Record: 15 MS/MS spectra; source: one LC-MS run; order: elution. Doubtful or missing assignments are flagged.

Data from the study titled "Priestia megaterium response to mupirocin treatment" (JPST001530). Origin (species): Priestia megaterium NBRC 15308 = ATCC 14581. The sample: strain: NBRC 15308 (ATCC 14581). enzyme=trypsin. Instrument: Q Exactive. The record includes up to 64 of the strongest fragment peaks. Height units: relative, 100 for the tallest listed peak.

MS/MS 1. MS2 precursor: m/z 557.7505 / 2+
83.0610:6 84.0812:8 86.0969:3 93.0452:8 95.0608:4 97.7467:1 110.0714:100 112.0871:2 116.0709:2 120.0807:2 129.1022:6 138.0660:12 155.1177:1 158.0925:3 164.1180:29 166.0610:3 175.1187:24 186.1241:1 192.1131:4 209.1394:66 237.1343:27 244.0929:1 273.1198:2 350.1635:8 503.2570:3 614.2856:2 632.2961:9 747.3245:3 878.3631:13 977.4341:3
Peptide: HVMDENVDR
How sure: 99%
Precursor mass error: -0.8 ppm | Protein: Iron-containing alcohol dehydrogenase family protein (BG04_1934, A0A0B6AMT8)
Peak assignments:
175.1187  y1
503.2570  y4
632.2961  y5
747.3245  y6
878.3631  y7
977.4341  y8
237.1343  b2
158.0925  y1-17
273.1198  y2-17
614.2856  y5-18
350.1635  b3-18
209.1394  a2
244.0929  internal-EN
110.0714  Imm-H
112.0871  Imm-R-17

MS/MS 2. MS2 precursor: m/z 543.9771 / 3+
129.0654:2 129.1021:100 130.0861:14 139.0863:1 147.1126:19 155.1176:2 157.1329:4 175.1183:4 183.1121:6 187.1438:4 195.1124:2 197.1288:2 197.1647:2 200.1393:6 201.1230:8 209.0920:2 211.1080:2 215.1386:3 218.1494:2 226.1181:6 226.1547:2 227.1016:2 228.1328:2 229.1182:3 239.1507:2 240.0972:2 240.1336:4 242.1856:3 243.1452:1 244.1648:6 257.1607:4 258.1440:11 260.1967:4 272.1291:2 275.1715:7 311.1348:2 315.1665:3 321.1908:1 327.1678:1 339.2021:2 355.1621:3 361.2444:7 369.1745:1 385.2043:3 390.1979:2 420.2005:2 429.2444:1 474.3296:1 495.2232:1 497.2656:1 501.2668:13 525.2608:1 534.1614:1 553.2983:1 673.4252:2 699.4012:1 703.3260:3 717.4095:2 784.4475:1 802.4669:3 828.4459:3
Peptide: AKDLGTNKEQAITIK
How sure: 99%
Precursor mass error: -0.2 ppm | Protein: Chaperone protein DnaK (dnaK, P05646)
Peak assignments:
147.1126  y1
260.1967  y2
361.2444  y3
474.3296  y4
673.4252  y6
802.4669  y7
200.1393  b2
315.1665  b3
129.1021  y1-18
130.0861  y1-17
242.1856  y2-18
183.1121  b2-17

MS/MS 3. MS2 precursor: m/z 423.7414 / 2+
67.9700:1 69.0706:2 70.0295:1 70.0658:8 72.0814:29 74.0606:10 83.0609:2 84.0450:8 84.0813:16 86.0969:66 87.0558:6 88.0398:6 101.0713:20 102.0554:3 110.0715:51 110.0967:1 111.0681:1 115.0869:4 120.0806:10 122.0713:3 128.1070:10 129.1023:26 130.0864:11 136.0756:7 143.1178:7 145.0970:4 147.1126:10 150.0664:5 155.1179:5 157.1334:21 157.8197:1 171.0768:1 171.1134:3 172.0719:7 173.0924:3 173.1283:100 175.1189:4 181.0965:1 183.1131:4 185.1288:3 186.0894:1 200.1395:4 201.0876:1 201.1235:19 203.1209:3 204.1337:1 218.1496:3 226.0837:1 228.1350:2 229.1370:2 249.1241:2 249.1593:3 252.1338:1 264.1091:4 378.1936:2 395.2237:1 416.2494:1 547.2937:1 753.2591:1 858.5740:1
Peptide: TVVMPTAK
How sure: 98%
Precursor mass error: +0.2 ppm | Protein: Glucose-1-phosphate adenylyltransferase (glgC, A0A0B6AX99)
Peak assignments:
147.1126  y1
218.1496  y2
416.2494  y4
547.2937  y5
201.1235  b2
129.1023  y1-18
130.0864  y1-17
200.1395  y2-18
183.1131  b2-18
74.0606  a1
173.1283  a2
70.0658  Imm-P
72.0814  Imm-V
84.0813  Imm-K-17

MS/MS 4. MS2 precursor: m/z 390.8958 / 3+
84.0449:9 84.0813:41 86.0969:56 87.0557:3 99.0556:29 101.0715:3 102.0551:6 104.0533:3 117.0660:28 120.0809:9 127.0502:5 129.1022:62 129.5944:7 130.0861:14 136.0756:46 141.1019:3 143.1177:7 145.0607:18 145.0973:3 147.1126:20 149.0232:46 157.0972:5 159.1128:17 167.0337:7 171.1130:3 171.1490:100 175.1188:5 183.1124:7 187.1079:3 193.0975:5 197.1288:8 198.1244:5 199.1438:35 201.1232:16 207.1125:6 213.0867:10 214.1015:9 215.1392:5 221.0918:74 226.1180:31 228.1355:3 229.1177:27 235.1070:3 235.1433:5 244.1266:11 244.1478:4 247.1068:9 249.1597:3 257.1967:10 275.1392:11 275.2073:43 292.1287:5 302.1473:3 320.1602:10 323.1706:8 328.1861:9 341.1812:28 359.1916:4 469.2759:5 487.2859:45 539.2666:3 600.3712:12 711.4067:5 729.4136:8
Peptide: GSVVVEIPDKK
How sure: 99%
Precursor mass error: -0.0 ppm | Protein: Uncharacterized protein (BG04_2976, A0A0B6AWX0)
Peak assignments:
147.1126  y1
275.2073  y2
487.2859  y4
244.1478  y4^2
600.3712  y5
729.4136  y6
145.0607  b2
244.1266  b3
129.1022  y1-18
130.0861  y1-17
257.1967  y2-18
129.5944  y2-17^2
187.1079  y3-17^2
469.2759  y4-18
235.1433  y4-18^2
711.4067  y6-18
127.0502  b2-18
226.1180  b3-18
117.0660  a2
328.1861  internal-VVE
341.1812  internal-PDK
84.0449  Imm-E-18
84.0813  Imm-K-17
86.0969  Imm-L/I
102.0551  Imm-E

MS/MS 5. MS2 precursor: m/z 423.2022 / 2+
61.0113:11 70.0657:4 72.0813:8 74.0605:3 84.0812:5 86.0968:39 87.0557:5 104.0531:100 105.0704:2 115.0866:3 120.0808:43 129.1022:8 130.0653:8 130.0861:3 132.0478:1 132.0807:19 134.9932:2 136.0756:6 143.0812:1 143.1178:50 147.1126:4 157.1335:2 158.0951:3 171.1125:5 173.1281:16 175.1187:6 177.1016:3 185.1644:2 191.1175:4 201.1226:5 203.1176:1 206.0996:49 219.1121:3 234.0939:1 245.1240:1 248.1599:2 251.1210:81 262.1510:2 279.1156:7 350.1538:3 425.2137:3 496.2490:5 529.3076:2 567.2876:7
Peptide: MFAAYSR
How sure: 99%
Precursor mass error: -0.4 ppm | Protein: Proline--tRNA ligase (proS, A0A0B6ACI4)
Peak assignments:
175.1187  y1
262.1510  y2
425.2137  y3
496.2490  y4
567.2876  y5
279.1156  b2
350.1538  b3
245.1240  y2-17
251.1210  a2
115.0866  internal-AA-28
143.0812  internal-AA
191.1175  internal-FA-28
219.1121  internal-FA
104.0531  Imm-M
120.0808  Imm-F
136.0756  Imm-Y

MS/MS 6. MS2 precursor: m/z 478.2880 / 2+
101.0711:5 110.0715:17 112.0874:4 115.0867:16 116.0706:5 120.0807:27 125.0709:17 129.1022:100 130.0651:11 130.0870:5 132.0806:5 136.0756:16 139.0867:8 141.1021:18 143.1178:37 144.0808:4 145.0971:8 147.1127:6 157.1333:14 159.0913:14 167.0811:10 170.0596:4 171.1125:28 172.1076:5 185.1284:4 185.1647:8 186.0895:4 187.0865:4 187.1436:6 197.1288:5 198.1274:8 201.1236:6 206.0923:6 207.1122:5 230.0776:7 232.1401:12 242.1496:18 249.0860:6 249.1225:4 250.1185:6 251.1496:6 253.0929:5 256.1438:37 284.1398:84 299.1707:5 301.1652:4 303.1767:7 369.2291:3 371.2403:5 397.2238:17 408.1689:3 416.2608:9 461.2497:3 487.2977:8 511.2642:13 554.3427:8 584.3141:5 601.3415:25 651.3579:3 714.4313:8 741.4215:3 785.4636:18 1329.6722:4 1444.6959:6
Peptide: AVAINAIAGR
How sure: 99%
Precursor mass error: +0.4 ppm | Protein: Octanoyltransferase LipM (lipM, A0A0B6AHS2)
Peak assignments:
232.1401  y2
303.1767  y3
416.2608  y4
487.2977  y5
601.3415  y6
714.4313  y7
785.4636  y8
171.1125  b2
242.1496  b3
584.3141  y6-17
143.1178  a2
299.1707  internal-AIN
112.0874  Imm-R-17

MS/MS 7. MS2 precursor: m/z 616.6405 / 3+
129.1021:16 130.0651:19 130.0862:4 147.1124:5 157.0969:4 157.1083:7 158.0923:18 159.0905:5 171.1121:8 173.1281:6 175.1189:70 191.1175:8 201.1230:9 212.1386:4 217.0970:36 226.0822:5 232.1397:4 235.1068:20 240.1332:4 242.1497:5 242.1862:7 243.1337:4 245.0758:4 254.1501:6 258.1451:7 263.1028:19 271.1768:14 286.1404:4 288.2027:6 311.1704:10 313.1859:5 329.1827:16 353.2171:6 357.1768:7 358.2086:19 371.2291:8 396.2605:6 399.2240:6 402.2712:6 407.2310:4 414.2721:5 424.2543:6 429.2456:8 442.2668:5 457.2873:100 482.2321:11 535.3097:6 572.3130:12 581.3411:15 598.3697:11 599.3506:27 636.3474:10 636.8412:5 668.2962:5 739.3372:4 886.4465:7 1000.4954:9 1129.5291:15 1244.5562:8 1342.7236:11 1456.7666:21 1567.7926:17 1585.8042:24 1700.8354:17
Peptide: FDENACVIIRDDKGPR
How sure: 99%
Precursor mass error: +0.0 ppm | Protein: Large ribosomal subunit protein uL14 (rplN, A0A0B6AKP7)
Peak assignments:
175.1189  y1
457.2873  y4
572.3130  y5
535.3097  y9^2
636.3474  y11^2
1342.7236  y12
1456.7666  y13
1585.8042  y14
1700.8354  y15
263.1028  b2
157.1083  y1-18
158.0923  y1-17
1567.7926  y14-18
235.1068  a2
245.0758  internal-DE

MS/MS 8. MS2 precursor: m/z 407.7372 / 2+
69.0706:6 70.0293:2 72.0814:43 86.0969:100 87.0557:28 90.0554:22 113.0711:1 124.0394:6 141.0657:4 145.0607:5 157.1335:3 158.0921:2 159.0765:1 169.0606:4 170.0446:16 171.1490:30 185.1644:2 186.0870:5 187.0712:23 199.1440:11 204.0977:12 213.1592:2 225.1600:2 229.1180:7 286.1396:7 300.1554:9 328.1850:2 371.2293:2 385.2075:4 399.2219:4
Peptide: VVIDAINA
How sure: 90%
Precursor mass error: +0.3 ppm | Protein: Large ribosomal subunit protein bL21 (rplU, A0A0B6AJ11)
Peak assignments:
90.0554  y1
204.0977  y2
199.1440  b2
186.0870  y2-18
187.0712  y2-17
300.1554  y3-17
171.1490  a2
399.2219  precursor-17^2
185.1644  internal-VI-28
213.1592  internal-VI
229.1180  internal-ID
328.1850  internal-VID
72.0814  Imm-V
86.0969  Imm-L/I
87.0557  Imm-N

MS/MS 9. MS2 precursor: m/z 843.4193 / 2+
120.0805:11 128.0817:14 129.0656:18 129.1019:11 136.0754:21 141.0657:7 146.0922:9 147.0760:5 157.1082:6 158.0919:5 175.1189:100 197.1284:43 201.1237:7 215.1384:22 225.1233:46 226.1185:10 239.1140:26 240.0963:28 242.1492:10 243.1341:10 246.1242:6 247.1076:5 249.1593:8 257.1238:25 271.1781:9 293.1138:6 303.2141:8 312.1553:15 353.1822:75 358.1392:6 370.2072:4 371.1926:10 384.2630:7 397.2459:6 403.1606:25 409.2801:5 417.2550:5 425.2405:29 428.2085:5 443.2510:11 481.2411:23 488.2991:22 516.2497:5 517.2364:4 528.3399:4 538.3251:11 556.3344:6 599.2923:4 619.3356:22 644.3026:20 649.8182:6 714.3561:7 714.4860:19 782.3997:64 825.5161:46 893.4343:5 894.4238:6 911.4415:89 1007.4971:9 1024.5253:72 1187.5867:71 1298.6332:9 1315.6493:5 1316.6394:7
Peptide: ELQQYIEYMANKR
How sure: 99%
Precursor mass error: -0.1 ppm | Protein: Ribonucleoside-diphosphate reductase subunit beta (nrdB, A0A0B6AAM6)
Peak assignments:
175.1189  y1
303.2141  y2
417.2550  y3
488.2991  y4
619.3356  y5
782.3997  y6
911.4415  y7
1024.5253  y8
1187.5867  y9
1315.6493  y10
243.1341  b2
371.1926  b3
157.1082  y1-18
158.0919  y1-17
893.4343  y7-18
1007.4971  y8-17
649.8182  y10-17^2
225.1233  b2-18
353.1822  b3-18
481.2411  b4-18
644.3026  b5-18
215.1384  a2
242.1492  internal-LQ
257.1238  internal-QQ
293.1138  internal-EY
370.2072  internal-LQQ
136.0754  Imm-Y

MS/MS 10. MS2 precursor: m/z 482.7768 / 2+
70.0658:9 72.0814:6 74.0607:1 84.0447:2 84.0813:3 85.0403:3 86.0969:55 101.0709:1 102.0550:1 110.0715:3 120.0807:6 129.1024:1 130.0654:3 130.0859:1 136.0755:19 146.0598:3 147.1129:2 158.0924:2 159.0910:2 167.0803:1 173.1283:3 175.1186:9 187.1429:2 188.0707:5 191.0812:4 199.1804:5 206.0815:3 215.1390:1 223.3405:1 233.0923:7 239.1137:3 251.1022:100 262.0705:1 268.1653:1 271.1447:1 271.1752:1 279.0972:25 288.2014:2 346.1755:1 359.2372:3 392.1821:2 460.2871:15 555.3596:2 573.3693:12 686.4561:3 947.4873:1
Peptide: DYILTALR
How sure: 80%
Other possibilities: DYLITALR 15%
Peak assignments under the best match:
175.1186  y1
288.2014  y2
359.2372  y3
460.2871  y4
573.3693  y5
686.4561  y6
279.0972  b2
392.1821  b3
158.0924  y1-17
271.1752  y2-17
555.3596  y5-18
251.1022  a2
187.1429  internal-LT-28
215.1390  internal-LT
74.0607  Imm-T
86.0969  Imm-L/I
136.0755  Imm-Y

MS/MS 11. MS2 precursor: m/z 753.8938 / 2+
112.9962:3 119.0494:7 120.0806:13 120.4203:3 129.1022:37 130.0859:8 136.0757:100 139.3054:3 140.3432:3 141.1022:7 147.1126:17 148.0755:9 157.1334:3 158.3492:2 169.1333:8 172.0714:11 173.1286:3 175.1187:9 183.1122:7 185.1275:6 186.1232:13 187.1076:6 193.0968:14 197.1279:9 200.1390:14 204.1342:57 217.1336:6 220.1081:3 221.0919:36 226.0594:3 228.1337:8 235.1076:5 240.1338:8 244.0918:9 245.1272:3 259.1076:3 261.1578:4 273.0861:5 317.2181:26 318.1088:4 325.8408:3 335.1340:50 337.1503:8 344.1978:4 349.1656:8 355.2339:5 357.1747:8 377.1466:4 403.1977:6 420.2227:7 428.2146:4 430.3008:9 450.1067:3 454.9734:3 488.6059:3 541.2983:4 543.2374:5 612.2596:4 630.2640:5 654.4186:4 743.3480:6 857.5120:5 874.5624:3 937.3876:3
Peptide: YGNLSDADQLLIGK
How sure: 99%
Precursor mass error: +0.3 ppm | Protein: Sigma-54 interaction domain protein (BG04_4476, A0A0B6APH4)
Peak assignments:
147.1126  y1
204.1342  y2
317.2181  y3
430.3008  y4
857.5120  y8
221.0919  b2
335.1340  b3
129.1022  y1-18
130.0859  y1-17
186.1232  y2-18
187.1076  y2-17
654.4186  y6-17
318.1088  b3-17
193.0968  a2
172.0714  internal-GN
200.1390  internal-NL-28
228.1337  internal-NL
244.0918  internal-DQ
355.2339  internal-QLL
357.1747  internal-DQL
428.2146  internal-ADQL
136.0757  Imm-Y

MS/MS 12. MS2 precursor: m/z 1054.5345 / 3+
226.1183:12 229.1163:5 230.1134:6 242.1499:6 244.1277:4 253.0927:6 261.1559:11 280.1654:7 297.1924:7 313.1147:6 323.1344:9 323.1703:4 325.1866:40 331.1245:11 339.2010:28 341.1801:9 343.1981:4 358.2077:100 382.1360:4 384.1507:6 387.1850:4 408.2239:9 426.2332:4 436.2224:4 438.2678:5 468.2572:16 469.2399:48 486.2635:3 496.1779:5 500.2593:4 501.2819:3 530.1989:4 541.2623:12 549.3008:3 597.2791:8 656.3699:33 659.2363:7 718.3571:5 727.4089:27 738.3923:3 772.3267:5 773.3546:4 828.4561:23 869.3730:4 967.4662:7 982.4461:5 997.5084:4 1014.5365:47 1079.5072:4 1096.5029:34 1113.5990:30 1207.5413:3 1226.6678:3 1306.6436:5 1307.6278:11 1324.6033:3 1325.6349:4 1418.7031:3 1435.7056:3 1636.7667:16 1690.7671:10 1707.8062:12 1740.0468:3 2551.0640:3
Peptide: VEPNILYNHDEPIQSDAIVWTAGIQPNK
How sure: 90%
Precursor mass error: -0.4 ppm | Protein: FAD dependent oxidoreductase family protein (BG04_1960, A0A0B6AMM5)
Peak assignments:
261.1559  y2
358.2077  y3
486.2635  y4
656.3699  y6
727.4089  y7
828.4561  y8
1014.5365  y9
1113.5990  y10
1226.6678  y11
1418.7031  y25^2
229.1163  b2
1324.6033  b11
244.1277  y2-17
341.1801  y3-17
468.2572  y4-18
469.2399  y4-17
997.5084  y9-17
226.1183  internal-QP
230.1134  internal-TAG
242.1499  internal-IQ
253.0927  internal-HD
313.1147  internal-QSD-18
325.1866  internal-PNI
331.1245  internal-QSD
339.2010  internal-PIQ
343.1981  internal-TAGI
382.1360  internal-HDE
387.1850  internal-SDAI
426.2332  internal-PIQS
438.2678  internal-PNIL
496.1779  internal-NHDE
530.1989  internal-YNHD
541.2623  internal-PIQSD

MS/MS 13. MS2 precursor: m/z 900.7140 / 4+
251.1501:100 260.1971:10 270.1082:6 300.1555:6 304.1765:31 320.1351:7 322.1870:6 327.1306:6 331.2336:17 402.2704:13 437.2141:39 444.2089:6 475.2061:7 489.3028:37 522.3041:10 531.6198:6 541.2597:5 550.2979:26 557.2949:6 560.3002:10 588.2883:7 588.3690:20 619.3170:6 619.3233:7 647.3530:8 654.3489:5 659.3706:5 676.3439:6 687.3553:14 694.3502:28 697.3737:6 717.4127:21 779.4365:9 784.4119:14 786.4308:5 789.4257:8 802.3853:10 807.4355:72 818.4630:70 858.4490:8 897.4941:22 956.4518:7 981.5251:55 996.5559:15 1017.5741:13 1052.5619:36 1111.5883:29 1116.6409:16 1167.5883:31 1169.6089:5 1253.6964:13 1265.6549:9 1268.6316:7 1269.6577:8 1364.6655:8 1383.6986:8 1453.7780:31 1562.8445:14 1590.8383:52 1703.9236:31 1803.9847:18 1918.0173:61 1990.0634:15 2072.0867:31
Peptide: HLADISGLPLVHAEHLVDATQNTDAYTEVSAALK
How sure: 99%
Precursor mass error: +0.0 ppm | Protein: Aspartate ammonia-lyase (aspA, A0A0B6AE45)
Peak assignments:
260.1971  y2
331.2336  y3
402.2704  y4
489.3028  y5
588.3690  y6
717.4127  y7
818.4630  y8
981.5251  y9
1052.5619  y10
1167.5883  y11
1268.6316  y12
251.1501  b2
322.1870  b3
437.2141  b4
550.2979  b5
694.3502  b7
807.4355  b8
1017.5741  b10
1116.6409  b11
1253.6964  b12
1453.7780  b14
1590.8383  b15
1703.9236  b16
1918.0173  b18
697.3737  b20^3
1364.6655  y13-18
304.1765  b3-18
619.3170  b6-18
676.3439  b7-18
789.4257  b8-18
2072.0867  b20-18
522.3041  a5
779.4365  a8
1562.8445  a15
300.1555  internal-LAD
475.2061  internal-HAEH
647.3530  internal-PLVHAE

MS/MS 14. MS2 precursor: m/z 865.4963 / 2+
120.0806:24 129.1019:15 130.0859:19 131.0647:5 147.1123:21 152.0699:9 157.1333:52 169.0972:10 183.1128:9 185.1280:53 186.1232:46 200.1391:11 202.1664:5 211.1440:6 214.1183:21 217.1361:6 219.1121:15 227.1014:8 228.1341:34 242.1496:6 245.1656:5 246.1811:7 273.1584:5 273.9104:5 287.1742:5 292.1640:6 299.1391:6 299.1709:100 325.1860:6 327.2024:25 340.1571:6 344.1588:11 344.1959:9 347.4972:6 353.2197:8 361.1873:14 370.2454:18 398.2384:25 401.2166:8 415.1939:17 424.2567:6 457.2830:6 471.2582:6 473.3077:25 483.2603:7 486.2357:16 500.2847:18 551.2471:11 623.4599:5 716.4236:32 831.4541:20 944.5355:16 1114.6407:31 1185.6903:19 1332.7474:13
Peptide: ALNVFAGLLDGSVNLVK
How sure: 99%
Precursor mass error: +0.4 ppm | Protein: Acyl-synthetase, LuxE family protein (BG04_5283, A0A0B6AL79)
Peak assignments:
147.1123  y1
246.1811  y2
473.3077  y4
716.4236  y7
831.4541  y8
944.5355  y9
1114.6407  y11
1185.6903  y12
1332.7474  y13
185.1280  b2
299.1709  b3
398.2384  b4
129.1019  y1-18
130.0859  y1-17
157.1333  a2
370.2454  a4
186.1232  internal-NV-28
200.1391  internal-LN-28
214.1183  internal-NV
219.1121  internal-FA
228.1341  internal-LN
242.1496  internal-AGL
327.2024  internal-LNV
361.1873  internal-NVF
120.0806  Imm-F

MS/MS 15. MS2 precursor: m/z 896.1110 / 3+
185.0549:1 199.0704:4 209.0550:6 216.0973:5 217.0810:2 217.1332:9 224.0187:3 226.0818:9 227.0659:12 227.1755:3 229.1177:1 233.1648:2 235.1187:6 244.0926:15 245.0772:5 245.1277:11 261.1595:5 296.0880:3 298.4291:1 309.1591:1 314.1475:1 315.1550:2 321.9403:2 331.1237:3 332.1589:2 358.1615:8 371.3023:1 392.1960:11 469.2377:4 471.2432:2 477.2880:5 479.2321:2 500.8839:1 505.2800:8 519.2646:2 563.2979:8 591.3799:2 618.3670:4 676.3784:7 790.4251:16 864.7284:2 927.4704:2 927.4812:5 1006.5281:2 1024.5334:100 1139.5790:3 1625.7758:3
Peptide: NESPFFLLLDELEDPHNLGSIMR
How sure: 90%
Precursor mass error: +0.1 ppm | Protein: RNA 2'-O ribose methyltransferase substrate binding family protein (BG04_2391, A0A0B6AQK6)
Peak assignments:
563.2979  y5
676.3784  y6
790.4251  y7
927.4812  y8
1024.5334  y9
1139.5790  y10
1625.7758  y14
244.0926  b2
331.1237  b3
245.1277  y4-17^2
1006.5281  y9-18
226.0818  b2-18
227.0659  b2-17
216.0973  a2
199.0704  internal-ES-18
217.0810  internal-ES
227.1755  internal-LL
229.1177  internal-LD
233.1648  internal-FL-28
235.1187  internal-PH
245.0772  internal-DE
261.1595  internal-FL
314.1475  internal-SPF-18
332.1589  internal-SPF
358.1615  internal-LDE
392.1960  internal-PFF
471.2432  internal-LLDE
479.2321  internal-SPFF
505.2800  internal-PFFL
519.2646  internal-PHNLG
618.3670  internal-PFFLL